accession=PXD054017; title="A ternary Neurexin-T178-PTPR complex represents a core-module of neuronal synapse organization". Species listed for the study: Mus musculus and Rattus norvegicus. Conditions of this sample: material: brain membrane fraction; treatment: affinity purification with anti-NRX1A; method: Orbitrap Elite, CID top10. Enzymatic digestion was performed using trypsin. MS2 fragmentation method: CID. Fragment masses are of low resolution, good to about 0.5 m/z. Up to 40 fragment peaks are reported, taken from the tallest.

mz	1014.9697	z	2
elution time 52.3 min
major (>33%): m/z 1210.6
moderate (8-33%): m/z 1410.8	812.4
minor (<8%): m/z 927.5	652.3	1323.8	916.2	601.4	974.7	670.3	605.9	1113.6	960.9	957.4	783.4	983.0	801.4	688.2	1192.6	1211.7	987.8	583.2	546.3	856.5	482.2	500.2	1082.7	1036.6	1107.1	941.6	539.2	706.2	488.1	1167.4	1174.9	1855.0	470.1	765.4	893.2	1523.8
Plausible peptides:
1) DSDTSISIPSVDHEELER 99%
Theoretical neutral mass: 2027.9284 Da
Error: -1.7 ppm
Bonds covered: 9 of 17
Order not shown by the fragments: S2-I6, S10-V11, H13-E14, E15-E17
Fragment ions: 546.3: y4, 601.4: b6-H2O, 605.9: y10^2, 688.2: b7-H2O, 801.4: b8-H2O, 812.4: y6, 927.5: y7, 957.4: y17^2, 1113.6: y9, 1192.6: y10-H2O, 1210.6: y10, 1211.7: y10 iso1, 1323.8: y11, 1410.8: y12, 1855.0: b17